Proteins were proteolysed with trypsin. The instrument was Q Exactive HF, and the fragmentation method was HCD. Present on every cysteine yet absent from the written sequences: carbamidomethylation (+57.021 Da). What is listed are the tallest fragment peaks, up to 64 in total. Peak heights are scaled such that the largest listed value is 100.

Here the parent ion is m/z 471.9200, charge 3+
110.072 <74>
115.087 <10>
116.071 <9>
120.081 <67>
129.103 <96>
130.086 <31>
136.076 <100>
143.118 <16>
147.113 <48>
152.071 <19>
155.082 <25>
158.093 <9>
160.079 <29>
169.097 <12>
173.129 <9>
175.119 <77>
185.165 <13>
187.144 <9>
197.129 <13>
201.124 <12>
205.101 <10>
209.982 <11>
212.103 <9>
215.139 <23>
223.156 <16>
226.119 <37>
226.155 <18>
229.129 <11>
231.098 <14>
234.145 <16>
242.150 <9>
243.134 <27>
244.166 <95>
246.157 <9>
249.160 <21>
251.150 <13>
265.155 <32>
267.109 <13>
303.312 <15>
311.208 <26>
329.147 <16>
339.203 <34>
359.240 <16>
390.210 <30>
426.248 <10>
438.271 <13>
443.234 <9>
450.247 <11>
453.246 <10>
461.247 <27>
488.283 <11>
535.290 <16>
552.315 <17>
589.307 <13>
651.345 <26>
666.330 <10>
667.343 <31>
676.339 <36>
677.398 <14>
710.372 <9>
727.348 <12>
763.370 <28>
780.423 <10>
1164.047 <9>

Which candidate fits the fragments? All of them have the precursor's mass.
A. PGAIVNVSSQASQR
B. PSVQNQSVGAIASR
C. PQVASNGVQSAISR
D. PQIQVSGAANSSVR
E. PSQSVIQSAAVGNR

A: PGAIVNVSSQASQR.

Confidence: confident
Ions assigned: 155.082 -> b2 | 158.093 -> y1-NH3 | 175.119 -> y1 | 226.119 -> b3 | 242.150 -> internal GAI | 311.208 -> a4 | 339.203 -> b4 | 390.210 -> y3 | 438.271 -> b5 | 443.234 -> y4-H2O | 461.247 -> y4 | 535.290 -> b6-NH3 | 552.315 -> b6 | 589.307 -> y5 | 676.339 -> y6 | 763.370 -> y7